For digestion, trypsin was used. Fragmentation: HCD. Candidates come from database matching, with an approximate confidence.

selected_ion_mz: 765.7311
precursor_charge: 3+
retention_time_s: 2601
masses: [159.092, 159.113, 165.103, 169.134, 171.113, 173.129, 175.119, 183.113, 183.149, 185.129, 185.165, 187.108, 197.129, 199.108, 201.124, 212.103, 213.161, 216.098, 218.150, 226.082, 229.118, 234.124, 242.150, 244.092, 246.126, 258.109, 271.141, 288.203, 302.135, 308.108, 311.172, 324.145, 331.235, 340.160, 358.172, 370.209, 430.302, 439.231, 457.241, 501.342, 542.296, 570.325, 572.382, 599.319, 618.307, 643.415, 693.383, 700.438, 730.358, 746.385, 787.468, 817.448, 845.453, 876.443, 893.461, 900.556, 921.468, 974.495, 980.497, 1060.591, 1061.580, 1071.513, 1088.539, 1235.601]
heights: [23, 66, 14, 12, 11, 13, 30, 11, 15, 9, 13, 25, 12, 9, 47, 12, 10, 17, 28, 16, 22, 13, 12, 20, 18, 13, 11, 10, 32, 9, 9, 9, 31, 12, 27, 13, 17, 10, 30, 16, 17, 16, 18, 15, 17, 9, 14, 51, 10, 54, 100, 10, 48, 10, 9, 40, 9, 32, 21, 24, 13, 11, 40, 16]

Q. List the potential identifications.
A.
1. KGDQLGFVENFC(cam)LSGAAAVIAK (confidence 99%)

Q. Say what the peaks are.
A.
ion	m/z
LG internal	171.113
IA internal	185.129
VI-CO internal	185.165
y2-NH3	201.124
VI internal	213.161
SGA internal	216.098
y2	218.150
VE internal	229.118
QL internal	242.150
DQ internal	244.092
GAAA internal	271.141
FC(cam) internal	308.108
y3	331.235
y4	430.302
y5	501.342
b5	542.296
y6	572.382
b6	599.319
b11++	618.307
y7	643.415
y8	700.438
b7	746.385
y9	787.468
b8	845.453
y10	900.556
b9	974.495
y11	1060.591
b10-NH3	1071.513
b10	1088.539
b11	1235.601

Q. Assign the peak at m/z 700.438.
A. The m/z 700.438 peak is y8, meaning the last 8 residues (GAAAVIAK), charge 1+.

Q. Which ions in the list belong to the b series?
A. b5, b6, b7, b8, b9, b10 and b11.

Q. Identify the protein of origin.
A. ADP/ATP translocase (A0A068Y8Z3), residues 41 to 62.

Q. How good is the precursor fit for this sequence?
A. The calculated value is m/z 765.7316, and the resulting error is -0.6 ppm.